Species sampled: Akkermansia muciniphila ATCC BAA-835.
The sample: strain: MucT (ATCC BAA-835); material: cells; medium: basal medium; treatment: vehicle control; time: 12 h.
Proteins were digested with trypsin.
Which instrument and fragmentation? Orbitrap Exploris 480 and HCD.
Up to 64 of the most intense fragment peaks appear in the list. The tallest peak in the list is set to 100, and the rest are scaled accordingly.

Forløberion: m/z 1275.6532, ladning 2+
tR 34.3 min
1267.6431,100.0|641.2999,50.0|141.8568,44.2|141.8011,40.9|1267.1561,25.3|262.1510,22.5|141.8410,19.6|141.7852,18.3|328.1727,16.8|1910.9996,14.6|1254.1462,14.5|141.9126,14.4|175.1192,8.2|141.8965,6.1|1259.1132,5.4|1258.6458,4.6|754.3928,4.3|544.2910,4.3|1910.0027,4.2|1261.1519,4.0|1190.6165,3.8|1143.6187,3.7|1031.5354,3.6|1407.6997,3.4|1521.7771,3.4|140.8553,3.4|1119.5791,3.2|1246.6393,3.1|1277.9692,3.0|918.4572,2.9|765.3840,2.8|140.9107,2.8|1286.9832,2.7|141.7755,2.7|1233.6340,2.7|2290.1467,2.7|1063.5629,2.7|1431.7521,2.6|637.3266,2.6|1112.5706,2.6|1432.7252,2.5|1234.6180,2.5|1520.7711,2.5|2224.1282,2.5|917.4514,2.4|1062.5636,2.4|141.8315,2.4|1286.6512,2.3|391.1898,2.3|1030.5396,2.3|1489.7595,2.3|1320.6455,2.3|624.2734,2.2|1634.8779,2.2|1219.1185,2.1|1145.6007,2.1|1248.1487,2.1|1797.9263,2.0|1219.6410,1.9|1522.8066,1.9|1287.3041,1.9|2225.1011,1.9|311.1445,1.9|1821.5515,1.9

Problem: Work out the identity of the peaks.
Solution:
175.1192  y1
262.1510  y2
311.1445  b3-NH3
328.1727  b3
391.1898  y3
624.2734  b6-NH3
637.3266  y5
641.2999  b6
754.3928  b7
765.3840  y6
917.4514  b8
1030.5396  b9
1062.5636  y9
1063.5629  y19(2+)
1119.5791  y10
1143.6187  b10
1233.6340  y11
1267.1561  parent-NH3(2+)
1320.6455  y12
1407.6997  y13
1520.7711  y14
1521.7771  y14+i
1910.0027  y17

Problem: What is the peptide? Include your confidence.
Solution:
1. NGRPTDIYILSSNGPTVQFVESR, 0.99

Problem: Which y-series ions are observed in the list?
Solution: y1, y2, y3, y5, y6, y9, y10, y11, y12, y13, y14, y17 and y19.